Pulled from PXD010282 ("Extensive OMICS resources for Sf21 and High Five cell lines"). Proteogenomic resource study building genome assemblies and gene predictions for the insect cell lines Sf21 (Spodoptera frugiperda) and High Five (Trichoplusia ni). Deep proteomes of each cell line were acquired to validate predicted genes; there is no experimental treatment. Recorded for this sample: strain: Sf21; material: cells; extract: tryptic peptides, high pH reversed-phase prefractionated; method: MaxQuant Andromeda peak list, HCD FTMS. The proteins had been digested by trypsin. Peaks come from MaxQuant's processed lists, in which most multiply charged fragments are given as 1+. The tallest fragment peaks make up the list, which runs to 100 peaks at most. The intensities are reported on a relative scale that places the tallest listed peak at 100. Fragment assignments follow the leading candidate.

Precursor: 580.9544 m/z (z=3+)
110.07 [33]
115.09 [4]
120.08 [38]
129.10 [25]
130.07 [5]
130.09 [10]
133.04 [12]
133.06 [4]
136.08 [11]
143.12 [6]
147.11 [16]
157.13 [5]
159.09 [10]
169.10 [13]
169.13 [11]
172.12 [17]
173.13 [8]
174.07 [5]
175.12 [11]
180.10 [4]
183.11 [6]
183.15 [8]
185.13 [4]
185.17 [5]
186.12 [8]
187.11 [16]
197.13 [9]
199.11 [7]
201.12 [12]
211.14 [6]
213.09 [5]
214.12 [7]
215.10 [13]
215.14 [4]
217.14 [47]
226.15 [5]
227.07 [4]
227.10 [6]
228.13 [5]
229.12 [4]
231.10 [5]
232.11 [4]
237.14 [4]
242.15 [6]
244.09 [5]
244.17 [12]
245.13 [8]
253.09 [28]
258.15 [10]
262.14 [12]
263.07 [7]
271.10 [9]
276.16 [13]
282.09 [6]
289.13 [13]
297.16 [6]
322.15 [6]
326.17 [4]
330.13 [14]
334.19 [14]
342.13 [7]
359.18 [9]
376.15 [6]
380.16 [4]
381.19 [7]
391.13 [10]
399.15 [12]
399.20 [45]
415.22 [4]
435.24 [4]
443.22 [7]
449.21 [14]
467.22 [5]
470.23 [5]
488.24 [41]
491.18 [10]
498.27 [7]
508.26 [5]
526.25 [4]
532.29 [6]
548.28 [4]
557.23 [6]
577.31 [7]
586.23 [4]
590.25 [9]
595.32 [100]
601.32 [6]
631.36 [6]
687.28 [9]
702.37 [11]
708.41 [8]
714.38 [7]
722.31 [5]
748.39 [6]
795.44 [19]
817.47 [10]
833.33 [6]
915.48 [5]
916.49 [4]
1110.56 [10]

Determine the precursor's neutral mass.
1739.841 Da, found by subtracting 1.00728 from the m/z and multiplying the difference by 3.

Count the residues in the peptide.
Length: 15 residues.

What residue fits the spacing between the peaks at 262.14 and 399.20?
The separation is 137.06, consistent with histidine (H) at residue mass 137.06.

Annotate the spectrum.
* 147.11 = y1+ +K
* 262.14 = y2+ +D
* 399.20 = y3+ +H
* 498.27 = y4+ +V
* 595.32 = y5+ +P
* 708.41 = y6+ +I
* 795.44 = y7+ +S
* 215.10 = b2+ +VD
* 330.13 = b3+ +D
* 443.22 = b4+ +L
* 590.25 = b5+ +M(ox)
* 833.33 = b7+ +DQ
* 129.10 = y1-H2O+
* 130.09 = y1-NH3+
* 381.19 = y3-H2O+
* 577.31 = y5-H2O+
* 526.25 = b5-CH4SO+
* 187.11 = a2+
* 415.22 = a4+
* 334.19 = internal PVH
* 376.15 = internal DLM(ox)
* 391.13 = internal M(ox)DQ
* 449.21 = internal PVHD
* 491.18 = internal DDLM(ox)
* 110.07 = imm H

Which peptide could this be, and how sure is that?
VDDLM(ox)DQLSIPVHDK
Confidence: very high